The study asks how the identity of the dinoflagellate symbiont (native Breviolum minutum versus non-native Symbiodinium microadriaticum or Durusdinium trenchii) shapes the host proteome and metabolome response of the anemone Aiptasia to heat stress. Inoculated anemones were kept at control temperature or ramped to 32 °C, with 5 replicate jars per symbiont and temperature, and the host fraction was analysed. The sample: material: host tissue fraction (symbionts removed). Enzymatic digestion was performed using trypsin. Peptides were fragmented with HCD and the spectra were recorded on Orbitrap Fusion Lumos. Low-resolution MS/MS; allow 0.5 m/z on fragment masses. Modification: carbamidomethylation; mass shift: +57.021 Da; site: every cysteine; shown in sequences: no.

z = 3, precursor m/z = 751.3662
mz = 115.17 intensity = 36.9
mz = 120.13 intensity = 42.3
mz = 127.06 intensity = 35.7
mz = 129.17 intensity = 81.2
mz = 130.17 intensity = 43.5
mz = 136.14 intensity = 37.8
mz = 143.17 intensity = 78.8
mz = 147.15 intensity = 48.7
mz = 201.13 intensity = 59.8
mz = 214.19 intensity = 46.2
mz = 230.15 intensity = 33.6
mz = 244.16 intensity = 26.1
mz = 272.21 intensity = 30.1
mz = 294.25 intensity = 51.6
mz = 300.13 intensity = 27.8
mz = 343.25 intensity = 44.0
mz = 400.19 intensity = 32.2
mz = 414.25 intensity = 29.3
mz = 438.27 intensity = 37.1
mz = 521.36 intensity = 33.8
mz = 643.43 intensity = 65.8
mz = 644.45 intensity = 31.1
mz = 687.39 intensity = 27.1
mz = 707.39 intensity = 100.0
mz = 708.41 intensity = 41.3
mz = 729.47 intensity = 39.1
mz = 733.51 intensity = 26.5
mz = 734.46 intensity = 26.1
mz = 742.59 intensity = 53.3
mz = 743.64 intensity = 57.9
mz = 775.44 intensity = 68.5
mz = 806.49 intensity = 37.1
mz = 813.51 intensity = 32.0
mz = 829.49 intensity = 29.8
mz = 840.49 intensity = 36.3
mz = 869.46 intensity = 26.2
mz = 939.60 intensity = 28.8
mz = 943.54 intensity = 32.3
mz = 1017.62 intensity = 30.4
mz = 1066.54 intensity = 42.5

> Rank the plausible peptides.
AAAEVNKEFGLDNSVADNIM(+15.99)K - very strong

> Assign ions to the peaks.
  147.15 y1
  294.25 y2
  521.36 y4
  707.39 y6
  806.49 y7
  143.17 b2
  214.19 b3
  343.25 b4
  813.51 b8
  1017.62 b10
  129.17 y1-H2O
  943.54 b9-NH3
  115.17 a2
  414.25 a5
  120.13 immonium F
  708.41 y6 M+1

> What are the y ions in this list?
y1, y2, y4, y6 and y7.

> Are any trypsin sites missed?
missed=1; after K7.